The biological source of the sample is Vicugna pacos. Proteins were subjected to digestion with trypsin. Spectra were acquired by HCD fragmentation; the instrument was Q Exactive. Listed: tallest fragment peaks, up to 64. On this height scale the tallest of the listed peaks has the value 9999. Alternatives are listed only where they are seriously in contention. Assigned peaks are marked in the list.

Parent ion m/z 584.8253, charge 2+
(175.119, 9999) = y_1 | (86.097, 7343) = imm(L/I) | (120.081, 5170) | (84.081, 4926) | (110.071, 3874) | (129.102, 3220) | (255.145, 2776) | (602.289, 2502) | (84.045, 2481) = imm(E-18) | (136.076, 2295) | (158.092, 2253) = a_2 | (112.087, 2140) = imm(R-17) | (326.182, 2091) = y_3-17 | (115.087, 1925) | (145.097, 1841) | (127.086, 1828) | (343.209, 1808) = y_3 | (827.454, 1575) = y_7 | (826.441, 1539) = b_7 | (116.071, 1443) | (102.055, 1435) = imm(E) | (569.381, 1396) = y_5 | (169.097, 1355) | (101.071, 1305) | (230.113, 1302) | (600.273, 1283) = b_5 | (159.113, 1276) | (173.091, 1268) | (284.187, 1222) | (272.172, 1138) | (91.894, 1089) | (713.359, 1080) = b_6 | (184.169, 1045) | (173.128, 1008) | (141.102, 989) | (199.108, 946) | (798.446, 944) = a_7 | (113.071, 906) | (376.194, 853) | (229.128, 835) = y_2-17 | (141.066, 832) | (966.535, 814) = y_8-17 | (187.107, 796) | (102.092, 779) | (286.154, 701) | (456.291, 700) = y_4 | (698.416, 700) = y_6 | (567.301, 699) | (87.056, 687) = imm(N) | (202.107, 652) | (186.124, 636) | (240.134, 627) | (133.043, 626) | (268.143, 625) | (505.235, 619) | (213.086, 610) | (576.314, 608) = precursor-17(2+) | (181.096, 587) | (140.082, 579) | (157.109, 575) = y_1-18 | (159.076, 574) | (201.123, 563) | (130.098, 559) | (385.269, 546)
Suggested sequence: ANREELLPAR (almost certain, 99%)
Calculated monoisotopic mass: 1167.6360 Da
Mass error: +0.0 ppm
Matched intensity: 42%
Bond coverage: 6 of 9
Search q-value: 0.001
Source protein: Inter-alpha-trypsin inhibitor heavy chain H4 (ITIH4, A0A6I9HV89)
Protein positions: 367-376
Taxon: Vicugna pacos
Measured neutral mass: 1167.636 Da